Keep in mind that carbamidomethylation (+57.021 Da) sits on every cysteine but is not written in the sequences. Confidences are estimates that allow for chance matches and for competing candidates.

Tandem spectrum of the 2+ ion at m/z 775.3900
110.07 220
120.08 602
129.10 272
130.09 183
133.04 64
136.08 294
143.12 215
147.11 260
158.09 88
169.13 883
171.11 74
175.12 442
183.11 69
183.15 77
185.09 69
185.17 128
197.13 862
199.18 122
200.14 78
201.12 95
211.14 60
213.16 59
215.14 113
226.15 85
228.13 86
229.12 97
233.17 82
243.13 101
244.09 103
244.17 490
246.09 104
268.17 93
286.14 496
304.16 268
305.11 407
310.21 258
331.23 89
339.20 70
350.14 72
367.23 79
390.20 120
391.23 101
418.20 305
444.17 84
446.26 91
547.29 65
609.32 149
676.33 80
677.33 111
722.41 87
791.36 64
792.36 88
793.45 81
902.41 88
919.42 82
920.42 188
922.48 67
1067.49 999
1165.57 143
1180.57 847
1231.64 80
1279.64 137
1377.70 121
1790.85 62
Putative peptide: GDLVDQEALYDALK, 0.99
Mods: none
Formula: C68H108N16O25
Monoisotopic mass: 1548.7672 Da
Precursor error: -1.1 ppm
Explained intensity: 19%
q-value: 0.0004
Stretches of unproven order: G1-D2, D5-Q6, A12-L13
Annotation:
129.10 → y1-H2O
130.09 → y1-NH3
136.08 → imm. Y
147.11 → y1
286.14 → b3
331.23 → y3
446.26 → y4
609.32 → y5
722.41 → y6
793.45 → y7
922.48 → y8
1165.57 → y10
1377.70 → y12

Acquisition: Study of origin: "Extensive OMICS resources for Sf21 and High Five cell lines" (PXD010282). Organisms in this study: Spodoptera frugiperda and Trichoplusia ni. Sample conditions: strain: Sf21; material: cells; extract: tryptic peptides, high pH reversed-phase prefractionated; method: MaxQuant Andromeda peak list, HCD FTMS. For digestion, trypsin was used. Note that fragments of known charge are reported as if singly charged.